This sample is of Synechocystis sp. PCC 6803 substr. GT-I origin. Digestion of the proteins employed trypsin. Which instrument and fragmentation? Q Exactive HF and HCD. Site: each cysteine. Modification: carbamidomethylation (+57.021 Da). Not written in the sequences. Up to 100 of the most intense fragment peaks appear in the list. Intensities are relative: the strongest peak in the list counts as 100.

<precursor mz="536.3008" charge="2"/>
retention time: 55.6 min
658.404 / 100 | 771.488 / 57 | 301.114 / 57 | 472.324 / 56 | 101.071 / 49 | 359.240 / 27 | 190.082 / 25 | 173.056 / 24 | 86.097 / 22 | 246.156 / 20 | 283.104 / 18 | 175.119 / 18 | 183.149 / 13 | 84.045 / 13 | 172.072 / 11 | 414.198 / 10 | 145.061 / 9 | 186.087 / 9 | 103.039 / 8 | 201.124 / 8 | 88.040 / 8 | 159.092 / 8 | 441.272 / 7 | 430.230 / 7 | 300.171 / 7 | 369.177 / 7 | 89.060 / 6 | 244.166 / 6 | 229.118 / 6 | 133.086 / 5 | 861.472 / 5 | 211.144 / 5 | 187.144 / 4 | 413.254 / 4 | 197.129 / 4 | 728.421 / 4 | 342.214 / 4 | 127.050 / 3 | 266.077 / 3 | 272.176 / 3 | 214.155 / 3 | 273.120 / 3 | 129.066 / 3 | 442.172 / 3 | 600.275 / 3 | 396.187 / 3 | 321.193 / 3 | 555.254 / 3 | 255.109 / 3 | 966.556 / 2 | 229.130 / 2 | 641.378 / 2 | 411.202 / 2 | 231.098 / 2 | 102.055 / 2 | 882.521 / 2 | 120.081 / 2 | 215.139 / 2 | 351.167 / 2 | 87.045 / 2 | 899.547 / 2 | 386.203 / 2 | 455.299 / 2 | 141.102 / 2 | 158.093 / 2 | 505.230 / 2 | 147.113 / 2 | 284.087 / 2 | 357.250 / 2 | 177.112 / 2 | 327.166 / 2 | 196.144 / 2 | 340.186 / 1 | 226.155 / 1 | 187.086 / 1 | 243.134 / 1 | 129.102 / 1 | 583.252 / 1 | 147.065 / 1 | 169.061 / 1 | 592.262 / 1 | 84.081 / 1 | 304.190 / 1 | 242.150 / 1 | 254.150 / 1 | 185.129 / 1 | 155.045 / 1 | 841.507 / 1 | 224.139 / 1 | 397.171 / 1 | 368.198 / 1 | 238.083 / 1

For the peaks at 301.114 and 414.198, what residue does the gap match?
gap=113.084; residue=leucine or isoleucine (L/I); residue mass=113.084

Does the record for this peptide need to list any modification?
None to report.

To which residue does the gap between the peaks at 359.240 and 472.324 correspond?
Gap: 113.084 | Match: leucine or isoleucine (L/I) | Residue mass: 113.084

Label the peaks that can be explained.
Imm-Q-NH3 at 84.045, Imm-L/I at 86.097, a1 at 88.040, Imm-Q at 101.071, a2 at 145.061, b2-H2O at 155.045, y1-NH3 at 158.093, Imm-W at 159.092, b2 at 173.056, y1 at 175.119, LA internal at 185.129, GQ internal at 186.087, QL-CO internal at 214.155, y2-NH3 at 229.130, QL internal at 242.150, y2 at 246.156, LW-CO internal at 272.176, a3 at 273.120, b3-H2O at 283.104, b3-NH3 at 284.087, LW internal at 300.171, b3 at 301.114, y5-NH3 2+ at 321.193, y3-NH3 at 342.214, y3 at 359.240, a4 at 386.203, b4-H2O at 396.187, b4-NH3 at 397.171, LWL internal at 413.254, b4 at 414.198, y4-NH3 at 455.299, y4 at 472.324, b5-NH3 at 583.252, b5 at 600.275, y5-NH3 at 641.378, y5 at 658.404, y6 at 771.488, y7-NH3 at 882.521, y7 at 899.547

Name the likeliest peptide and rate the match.
1) DGQLWLLAR (confident, 99%)